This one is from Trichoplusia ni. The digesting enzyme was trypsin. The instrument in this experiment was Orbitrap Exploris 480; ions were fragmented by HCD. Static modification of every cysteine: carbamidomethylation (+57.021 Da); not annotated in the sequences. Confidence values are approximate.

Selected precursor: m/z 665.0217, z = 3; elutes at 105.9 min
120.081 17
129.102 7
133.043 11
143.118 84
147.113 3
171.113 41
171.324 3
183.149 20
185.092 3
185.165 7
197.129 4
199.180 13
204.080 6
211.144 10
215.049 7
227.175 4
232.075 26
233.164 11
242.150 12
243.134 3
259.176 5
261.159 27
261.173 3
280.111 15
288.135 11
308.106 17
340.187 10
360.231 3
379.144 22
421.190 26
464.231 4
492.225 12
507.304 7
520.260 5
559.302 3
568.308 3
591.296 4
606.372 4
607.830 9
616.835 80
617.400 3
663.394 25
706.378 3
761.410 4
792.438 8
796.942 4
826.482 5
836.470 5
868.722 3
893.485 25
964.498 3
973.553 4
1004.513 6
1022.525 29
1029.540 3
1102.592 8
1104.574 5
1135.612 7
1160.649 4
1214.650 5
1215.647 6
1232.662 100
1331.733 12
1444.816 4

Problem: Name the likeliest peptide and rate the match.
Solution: GIACFLVPIETEGVFRGK (99%)

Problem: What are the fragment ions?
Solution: 147.113 y1+; 360.231 y3+; 507.304 y4+; 606.372 y5+; 663.394 y6+; 792.438 y7+; 893.485 y8+; 1022.525 y9+; 1135.612 y10+; 568.308 y10++; 1232.662 y11+; 616.835 y11++; 1331.733 y12+; 1444.816 y13+; 171.113 b2+; 242.150 b3+; 129.102 y1-H2O+; 1004.513 y9-H2O+; 559.302 y10-H2O++; 1214.650 y11-H2O+; 1215.647 y11-NH3+; 607.830 y11-H2O++; 143.118 a2+; 183.149 int PI-CO; 197.129 int VP; 204.080 int AC-CO; 211.144 int PI; 232.075 int AC; 233.164 int FL-CO; 243.134 int IE; 261.159 int FL; 280.111 int CF-CO; 308.106 int CF; 340.187 int PIE; 379.144 int ACF; 421.190 int CFL; 492.225 int IACF; 520.260 int CFLV; 120.081 immonium F; 133.043 immonium C(cam)

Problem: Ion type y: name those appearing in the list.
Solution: y1, y3, y4, y5, y6, y7, y8, y9, y10, y11, y12 and y13.